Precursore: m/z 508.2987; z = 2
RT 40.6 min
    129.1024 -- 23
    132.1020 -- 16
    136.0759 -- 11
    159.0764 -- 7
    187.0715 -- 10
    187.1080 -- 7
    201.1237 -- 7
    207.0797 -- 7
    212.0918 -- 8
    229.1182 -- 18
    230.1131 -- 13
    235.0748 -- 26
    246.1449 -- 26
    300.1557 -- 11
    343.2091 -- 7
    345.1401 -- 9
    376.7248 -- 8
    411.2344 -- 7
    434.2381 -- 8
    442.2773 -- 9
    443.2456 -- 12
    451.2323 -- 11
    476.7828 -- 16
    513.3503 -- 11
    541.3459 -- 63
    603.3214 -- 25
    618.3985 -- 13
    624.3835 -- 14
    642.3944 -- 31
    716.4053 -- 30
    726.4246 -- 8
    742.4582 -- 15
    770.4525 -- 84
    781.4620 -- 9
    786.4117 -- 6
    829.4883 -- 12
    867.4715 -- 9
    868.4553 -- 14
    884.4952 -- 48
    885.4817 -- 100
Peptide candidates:
1. VSRVVTQNI, probability 0.99
Modifications: none
Molecular formula: C43H78N14O14
Mass error: +0.6 ppm
Explained intensity: 53%
Bonds covered: 7 of 8
From protein: Cell cycle and apoptosis regulator protein 2 (CCAR2, Q8N163)
Position in protein: 745-753
Precursor neutral mass: 1014.583 Da
Order taken from the database: V1-S2
Peak identities: 132.1020: y1, 246.1449: y2, 829.4883: y7, 187.1080: b2, 343.2091: b3, 442.2773: b4, 541.3459: b5, 642.3944: b6, 770.4525: b7, 884.4952: b8, 229.1182: y2-NH3, 624.3835: b6-H2O, 376.7248: b7-H2O^2, 867.4715: b8-NH3, 434.2381: b8-NH3^2, 513.3503: a5, 742.4582: a7, 201.1237: int. VT, 230.1131: int. TQ

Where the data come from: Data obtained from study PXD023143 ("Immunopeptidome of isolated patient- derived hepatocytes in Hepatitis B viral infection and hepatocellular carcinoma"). The sample was sourced from Homo sapiens. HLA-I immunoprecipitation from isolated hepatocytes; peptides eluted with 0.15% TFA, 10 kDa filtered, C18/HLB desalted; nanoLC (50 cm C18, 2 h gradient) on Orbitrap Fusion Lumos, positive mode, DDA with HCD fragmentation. Experimental condition: extract: HLA-I bound peptides (immunoprecipitation). The peptides were analyzed without enzymatic digestion. Mass spectrometer: Orbitrap Fusion Lumos. Fragmentation method: HCD.